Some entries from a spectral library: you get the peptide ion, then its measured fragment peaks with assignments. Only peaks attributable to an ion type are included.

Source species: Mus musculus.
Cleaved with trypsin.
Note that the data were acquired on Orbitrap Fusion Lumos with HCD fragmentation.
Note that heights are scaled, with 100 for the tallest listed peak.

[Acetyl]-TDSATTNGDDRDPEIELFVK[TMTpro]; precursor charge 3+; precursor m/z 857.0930
1) 120.081 (16) [Imm-F]
2) 144.065 (4) [b1]
3) 215.139 (5) [EI-CO internal]
4) 227.103 (9) [PE internal]
5) 241.082 (14) [b2-H2O]
6) 243.134 (10) [EI internal]
7) 305.215 (8) [tag ion]
8) 318.129 (8) [a3]
9) 328.114 (39) [b3-H2O]
10) 346.124 (11) [b3]
11) 399.151 (29) [b4-H2O]
12) 417.161 (12) [b4]
13) 451.320 (100) [y1]
14) 469.230 (5) [PEIE internal]
15) 500.198 (8) [b5-H2O]
16) 518.209 (9) [b5]
17) 550.389 (76) [y2]
18) 601.248 (8) [b6-H2O]
19) 697.457 (41) [y3]
20) 750.298 (6) [b14-H2O^2]
21) 750.798 (8) [b14-H2O^2 isotope]
22) 810.540 (11) [y4]
23) 939.587 (7) [y5]
24) 1291.503 (14) [b12]
25) 1517.599 (16) [b14]
Confidence: 99%

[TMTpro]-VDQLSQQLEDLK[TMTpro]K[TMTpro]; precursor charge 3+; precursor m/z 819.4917
1) 305.215 (66) [tag ion]
2) 404.283 (48) [b1]
3) 451.319 (100) [y1]
4) 498.856 (37) [y3^2]
5) 519.310 (67) [b2]
6) 556.371 (28) [y4^2]
7) 647.370 (63) [b3]
8) 760.453 (58) [b4]
9) 813.818 (30) [parent-NH3^3]
10) 847.488 (24) [b5]
11) 896.536 (24) [y10-H2O^2]
12) 1003.573 (28) [b12^2]
13) 1027.096 (29) [y12^2]
14) 1103.607 (20) [b7]
15) 1111.734 (28) [y4]
16) 1460.743 (24) [b10]
Confidence: 99%